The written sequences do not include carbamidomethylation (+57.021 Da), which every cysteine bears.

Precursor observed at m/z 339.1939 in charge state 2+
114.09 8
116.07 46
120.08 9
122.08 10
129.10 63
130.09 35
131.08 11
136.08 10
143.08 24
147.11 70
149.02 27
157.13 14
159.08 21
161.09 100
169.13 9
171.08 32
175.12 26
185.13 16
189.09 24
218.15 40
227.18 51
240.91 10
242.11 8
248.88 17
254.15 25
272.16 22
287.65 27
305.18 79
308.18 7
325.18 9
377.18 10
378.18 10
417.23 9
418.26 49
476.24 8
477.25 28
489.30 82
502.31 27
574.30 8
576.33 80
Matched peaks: 147.11 is y1 | 218.15 is y2 | 305.18 is y3 | 418.26 is y4 | 489.30 is y5 | 576.33 is y6 | 189.09 is b2 | 129.10 is y1-H2O | 130.09 is y1-NH3 | 171.08 is b2-H2O | 242.11 is b3-H2O | 161.09 is a2 | 131.08 is int. SA-CO | 157.13 is int. AL-CO | 159.08 is int. SA | 185.13 is int. AL | 254.15 is int. SAL-H2O | 272.16 is int. SAL
ID: TSALSAK (confident)
Chemical formula: C28H52N8O11
Calculated monoisotopic mass: 676.3756 Da
Precursor error: -3.4 ppm
Intensity explained: 66%

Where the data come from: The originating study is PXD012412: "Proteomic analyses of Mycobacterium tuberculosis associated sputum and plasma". The study covers Mycobacterium tuberculosis and Homo sapiens. Sample details: material: blood plasma; extract: FASP tryptic digest. Enzyme: trypsin. Instrument: Q Exactive (fragmentation by HCD).